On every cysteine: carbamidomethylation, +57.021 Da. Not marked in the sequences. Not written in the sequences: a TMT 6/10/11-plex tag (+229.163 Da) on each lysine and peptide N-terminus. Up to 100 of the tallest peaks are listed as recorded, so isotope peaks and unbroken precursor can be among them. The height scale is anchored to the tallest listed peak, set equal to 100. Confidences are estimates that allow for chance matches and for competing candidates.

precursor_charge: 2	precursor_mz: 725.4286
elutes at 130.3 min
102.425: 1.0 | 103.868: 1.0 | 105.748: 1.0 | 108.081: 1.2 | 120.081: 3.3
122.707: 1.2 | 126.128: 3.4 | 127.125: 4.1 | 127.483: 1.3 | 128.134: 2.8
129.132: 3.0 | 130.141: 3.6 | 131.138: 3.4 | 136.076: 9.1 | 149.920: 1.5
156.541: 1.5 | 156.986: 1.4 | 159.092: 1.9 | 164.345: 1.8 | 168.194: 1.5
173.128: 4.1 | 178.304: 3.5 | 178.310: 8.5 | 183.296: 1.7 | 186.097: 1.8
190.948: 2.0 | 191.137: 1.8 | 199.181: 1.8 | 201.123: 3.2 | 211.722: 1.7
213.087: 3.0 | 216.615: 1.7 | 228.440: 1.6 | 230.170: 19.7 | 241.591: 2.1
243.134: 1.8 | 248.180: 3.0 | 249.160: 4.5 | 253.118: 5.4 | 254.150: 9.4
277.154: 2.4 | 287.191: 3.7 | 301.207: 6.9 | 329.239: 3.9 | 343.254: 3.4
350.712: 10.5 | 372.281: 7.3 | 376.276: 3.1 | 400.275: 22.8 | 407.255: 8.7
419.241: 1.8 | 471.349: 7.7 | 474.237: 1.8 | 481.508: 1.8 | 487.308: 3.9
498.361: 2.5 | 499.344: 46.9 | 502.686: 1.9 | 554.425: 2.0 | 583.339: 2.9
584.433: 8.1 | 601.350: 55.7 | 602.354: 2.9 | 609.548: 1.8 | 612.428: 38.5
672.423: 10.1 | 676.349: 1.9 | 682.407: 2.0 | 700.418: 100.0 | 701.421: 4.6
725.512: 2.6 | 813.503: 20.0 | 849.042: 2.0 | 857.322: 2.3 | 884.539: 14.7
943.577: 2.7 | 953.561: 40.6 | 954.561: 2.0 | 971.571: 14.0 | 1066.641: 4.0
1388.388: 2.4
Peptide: AVSNVIASLIYA 99%
Modified residues: only the fixed ones | Elemental formula: C64[13C]4H113N14[15N]O19 | Theoretical neutral mass: 1448.8442 Da | Intensity explained: 63% | Bond coverage: 9 of 11 | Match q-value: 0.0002 | Source protein: Cytochrome P450 2D26 (Cyp2d26, Q8CIM7) | Organism: Mus musculus | Observed mass: 1448.843 Da | Residues the ladder does not order: Y11-A12
Ion assignments: 126.128 reporter; 127.125 reporter; 128.134 reporter; 129.132 reporter; 130.141 reporter; 131.138 reporter; 136.076 Y immonium; 173.128 int. SL-CO; 201.123 int. SL; 230.170 cleaved tag; 249.160 int. IY-CO; 253.118 y2; 277.154 int. IY; 301.207 b1; 372.281 a2; 400.275 b2; 487.308 b3; 583.339 b4-H2O; 601.350 b4; 602.354 b4+i; 672.423 a5; 682.407 b5-H2O; 700.418 b5; 701.421 b5+i; 813.503 b6; 884.539 b7; 943.577 a8; 953.561 b8-H2O; 954.561 b8-H2O+i; 971.571 b8; 1066.641 b9-H2O

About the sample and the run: The origin of the sample is Mus musculus. Sample details: material: jejunal tissue. Cleaved with trypsin. Fragmentation by HCD; spectra measured on Orbitrap Fusion Lumos.